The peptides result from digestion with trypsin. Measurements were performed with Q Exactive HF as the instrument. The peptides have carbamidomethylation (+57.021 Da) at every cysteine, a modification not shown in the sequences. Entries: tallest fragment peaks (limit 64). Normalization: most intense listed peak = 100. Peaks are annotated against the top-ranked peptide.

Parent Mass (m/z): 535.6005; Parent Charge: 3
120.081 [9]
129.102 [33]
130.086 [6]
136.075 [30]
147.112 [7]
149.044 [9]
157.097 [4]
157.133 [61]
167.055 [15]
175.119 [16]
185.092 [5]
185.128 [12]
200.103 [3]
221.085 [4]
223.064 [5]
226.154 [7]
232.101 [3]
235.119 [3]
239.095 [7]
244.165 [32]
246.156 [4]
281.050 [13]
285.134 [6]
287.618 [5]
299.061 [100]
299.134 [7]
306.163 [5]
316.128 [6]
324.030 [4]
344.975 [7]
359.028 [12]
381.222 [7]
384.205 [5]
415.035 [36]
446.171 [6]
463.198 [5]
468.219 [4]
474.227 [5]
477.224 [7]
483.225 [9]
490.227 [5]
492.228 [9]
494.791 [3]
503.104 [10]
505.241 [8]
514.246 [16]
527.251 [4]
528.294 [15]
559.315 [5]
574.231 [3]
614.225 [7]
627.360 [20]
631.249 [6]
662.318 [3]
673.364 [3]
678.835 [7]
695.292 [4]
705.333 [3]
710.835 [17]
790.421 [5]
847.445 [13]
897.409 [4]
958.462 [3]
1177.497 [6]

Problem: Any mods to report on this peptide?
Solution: Yes, modified as follows: oxidation on M6.

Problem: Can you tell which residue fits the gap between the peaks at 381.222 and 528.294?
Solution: With a residue mass of 147.068, phenylalanine (F) matches the gap of 147.072.

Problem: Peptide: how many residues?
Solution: 14 amino acid residues.

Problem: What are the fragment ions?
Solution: imm F = 120.081 | y1-H2O = 129.102 | y1-NH3 = 130.086 | imm Y = 136.075 | y1 = 147.112 | a2 = 157.133 | b2 = 185.128 | y2-H2O = 226.154 | y2 = 244.165 | int. PSN = 299.134 | y3 = 381.222 | int. VFH = 384.205 | int. PSNM[+15.9949] = 446.171 | y12+++ = 474.227 | y4 = 528.294 | int. PSNM[+15.9949]Q = 574.231 | y5 = 627.360 | int. PSNM[+15.9949]QG = 631.249 | y11++ = 662.318 | y12-CH4SO++ = 678.835 | y12++ = 710.835 | y6 = 790.421 | y7 = 847.445

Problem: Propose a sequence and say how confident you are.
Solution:
1) AIPSNM[+15.9949]QGYVFHPK - 0.99